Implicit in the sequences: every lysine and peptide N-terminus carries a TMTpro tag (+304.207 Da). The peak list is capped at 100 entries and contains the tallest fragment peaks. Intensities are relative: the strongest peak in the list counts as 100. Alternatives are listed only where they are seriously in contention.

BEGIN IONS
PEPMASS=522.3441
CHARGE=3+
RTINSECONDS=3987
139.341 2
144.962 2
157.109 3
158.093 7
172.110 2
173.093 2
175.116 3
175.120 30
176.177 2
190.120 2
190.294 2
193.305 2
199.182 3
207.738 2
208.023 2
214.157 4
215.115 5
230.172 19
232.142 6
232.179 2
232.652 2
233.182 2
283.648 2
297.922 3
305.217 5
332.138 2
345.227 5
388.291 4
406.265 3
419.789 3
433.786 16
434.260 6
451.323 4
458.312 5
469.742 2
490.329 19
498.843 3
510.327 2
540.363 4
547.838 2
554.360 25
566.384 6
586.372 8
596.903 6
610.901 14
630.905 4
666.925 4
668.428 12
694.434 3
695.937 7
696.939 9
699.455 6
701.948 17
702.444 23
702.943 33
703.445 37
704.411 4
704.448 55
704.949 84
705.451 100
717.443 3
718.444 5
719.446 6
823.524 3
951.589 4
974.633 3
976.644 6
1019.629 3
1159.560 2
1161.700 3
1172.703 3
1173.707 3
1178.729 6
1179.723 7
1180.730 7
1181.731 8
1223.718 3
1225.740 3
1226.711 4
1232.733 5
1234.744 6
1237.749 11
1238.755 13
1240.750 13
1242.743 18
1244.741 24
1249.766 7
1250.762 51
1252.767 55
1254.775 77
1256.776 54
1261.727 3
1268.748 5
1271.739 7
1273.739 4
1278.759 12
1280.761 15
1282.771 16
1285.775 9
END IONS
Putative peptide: EKIQLLGR, probability 0.90
Modifications: only the fixed ones; Formula: C58[13C]14H127N15[15N]4O18; Source protein: Alpha-aminoadipic semialdehyde dehydrogenase (Aldh7a1, Q9DBF1); Protein positions: 123-130; Taxon: Mus musculus; Neutral mass: 1564.010 Da; Order not shown by the fragments: none
Explained peaks: y1 (175.120), y2 (232.142), y3 (345.227), y4 (458.312), y5 (586.372), y6 (699.455), y7++ (566.384), b1 (434.260), b2++ (433.786), b3++ (490.329), b4++ (554.360), b5++ (610.901), y1-H2O (157.109), y1-NH3 (158.093), y2-NH3 (215.115), a1 (406.265), cleaved tag (305.217)

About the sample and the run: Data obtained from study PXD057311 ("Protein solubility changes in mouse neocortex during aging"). Source species: Mus musculus. The study examines how protein solubility changes in mouse neocortex during aging, profiling the insoluble proteome (insolubilome) as a readout of proteostasis. Neocortex tissue fractions from mice of different ages were labelled with 18-plex TMT, pooled and fractionated, so every run contains all conditions. Digestion protease: trypsin. Acquisition: HCD on Orbitrap Exploris 480.